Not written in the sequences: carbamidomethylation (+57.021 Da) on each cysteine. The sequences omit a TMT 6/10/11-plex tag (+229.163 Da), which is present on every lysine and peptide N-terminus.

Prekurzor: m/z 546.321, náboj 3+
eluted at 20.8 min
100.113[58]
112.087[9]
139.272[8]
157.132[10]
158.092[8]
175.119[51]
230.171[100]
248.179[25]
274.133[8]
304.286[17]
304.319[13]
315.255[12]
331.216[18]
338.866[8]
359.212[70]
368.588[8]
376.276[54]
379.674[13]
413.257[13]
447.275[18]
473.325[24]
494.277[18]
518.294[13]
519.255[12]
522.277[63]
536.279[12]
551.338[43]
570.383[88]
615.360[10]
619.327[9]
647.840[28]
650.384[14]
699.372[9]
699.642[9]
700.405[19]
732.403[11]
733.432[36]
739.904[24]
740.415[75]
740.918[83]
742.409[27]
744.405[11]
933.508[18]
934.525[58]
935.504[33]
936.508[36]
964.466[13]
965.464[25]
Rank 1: ISGQEKPTYR
Confidence: near certain, 99%
Chemical formula: C67[13C]8H123N17[15N]2O21 | Explained intensity: 25% | Cleavages seen: 6 of 9 | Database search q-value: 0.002 | Species: Rattus norvegicus | Precursor neutral mass: 1635.941 Da
Fragment annotation:
m/z 175.119: y_1
m/z 536.279: y_4
m/z 447.275: y_5(2+)
m/z 647.840: y_9(2+)
m/z 615.360: b_4
m/z 744.405: b_5
m/z 551.338: b_6(2+)
m/z 650.384: b_8(2+)
m/z 158.092: y_1-17
m/z 519.255: y_4-17
m/z 315.255: a_1
m/z 112.087: imm R-17
m/z 230.171: tag ion

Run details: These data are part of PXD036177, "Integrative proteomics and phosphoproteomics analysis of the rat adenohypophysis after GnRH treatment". The sample comes from Rattus norvegicus. The sample: material: adenohypophysis; multiplexed conditions: negative control and GnRH (gonadorelin) treated. Peptides were produced with trypsin as the protease. Spectra were recorded on Q Exactive HF using HCD fragmentation.